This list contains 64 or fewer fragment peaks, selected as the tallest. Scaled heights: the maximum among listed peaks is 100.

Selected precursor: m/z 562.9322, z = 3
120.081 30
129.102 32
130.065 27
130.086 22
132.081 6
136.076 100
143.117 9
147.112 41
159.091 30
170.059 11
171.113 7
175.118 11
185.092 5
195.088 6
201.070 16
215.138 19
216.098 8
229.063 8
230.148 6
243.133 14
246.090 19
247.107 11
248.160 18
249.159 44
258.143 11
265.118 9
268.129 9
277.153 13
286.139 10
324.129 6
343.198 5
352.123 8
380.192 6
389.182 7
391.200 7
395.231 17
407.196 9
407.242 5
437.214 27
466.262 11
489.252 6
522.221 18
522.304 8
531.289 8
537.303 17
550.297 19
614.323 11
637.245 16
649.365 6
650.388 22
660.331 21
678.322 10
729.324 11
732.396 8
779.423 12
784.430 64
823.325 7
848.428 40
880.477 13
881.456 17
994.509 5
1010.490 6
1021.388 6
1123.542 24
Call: IEHGIVTNWDDMEK
Confidence in the match: 99%
Modifications: none; Molecular formula: C73H111N19O25S; Cleavages seen: 10 of 13; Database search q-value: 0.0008; Peptide ends: one end was not made by the enzyme
Fragment matches: 129.102 (y1-18), 130.086 (y1-17), 147.112 (y1), 159.091 (W immonium), 215.138 (a2), 243.133 (b2), 258.143 (y2-18), 324.129 (internal EHG), 380.192 (b3), 389.182 (y3-18), 407.196 (y3), 407.242 (internal HGIV), 437.214 (b4), 522.221 (y4), 522.304 (a5), 550.297 (b5), 637.245 (y5), 649.365 (b6), 732.396 (b7-18), 823.325 (y6), 1021.388 (y8-17)

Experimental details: In terms of species, the sample is from Rattus norvegicus. Recorded for this sample: material: bone marrow mesenchymal stem cells (lysate); pull-down: anti-IPO7 antibody; extract: immunoprecipitate. Enzyme: trypsin. Analysis was carried out on Q Exactive. Processing: isotope clusters collapsed and converted to charge 1; other peaks left as measured.